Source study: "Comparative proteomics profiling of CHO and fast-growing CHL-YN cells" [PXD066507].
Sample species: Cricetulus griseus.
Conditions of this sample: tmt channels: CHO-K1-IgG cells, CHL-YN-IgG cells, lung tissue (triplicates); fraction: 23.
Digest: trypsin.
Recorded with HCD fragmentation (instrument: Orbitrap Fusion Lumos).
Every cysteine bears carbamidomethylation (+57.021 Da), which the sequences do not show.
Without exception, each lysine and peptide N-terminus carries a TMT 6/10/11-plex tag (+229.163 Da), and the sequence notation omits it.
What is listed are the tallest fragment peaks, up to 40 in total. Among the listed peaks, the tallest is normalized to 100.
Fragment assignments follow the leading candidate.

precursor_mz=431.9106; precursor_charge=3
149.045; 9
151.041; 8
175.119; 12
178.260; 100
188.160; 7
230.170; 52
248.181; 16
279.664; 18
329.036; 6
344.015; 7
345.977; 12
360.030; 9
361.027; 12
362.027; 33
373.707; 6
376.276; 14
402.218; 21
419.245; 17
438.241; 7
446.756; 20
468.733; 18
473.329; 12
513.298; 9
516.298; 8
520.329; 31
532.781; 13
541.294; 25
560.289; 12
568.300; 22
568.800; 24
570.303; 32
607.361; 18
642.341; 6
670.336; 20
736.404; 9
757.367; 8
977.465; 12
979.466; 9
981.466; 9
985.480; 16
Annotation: 230.170 -> cleaved tag; 279.664 -> b3 2+; 376.276 -> y1; 402.218 -> b2; 438.241 -> y6-NH3 2+; 446.756 -> y6 2+; 520.329 -> y3; 541.294 -> b3-NH3; 607.361 -> y4; 670.336 -> b4-NH3; 736.404 -> y5; 757.367 -> b5-NH3
Candidates, best first:
* GDRESSGK [0.99]
Chemical formula: C47[13C]8H94N14[15N]2O19
Theoretical neutral mass: 1292.7090 Da
Cleavages seen: 5 of 7
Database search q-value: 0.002
Protein match: Transmembrane emp24 domain-containing protein 2 (TMED2, P49020)
Taxon: Cricetulus griseus
Precursor neutral mass: 1292.710 Da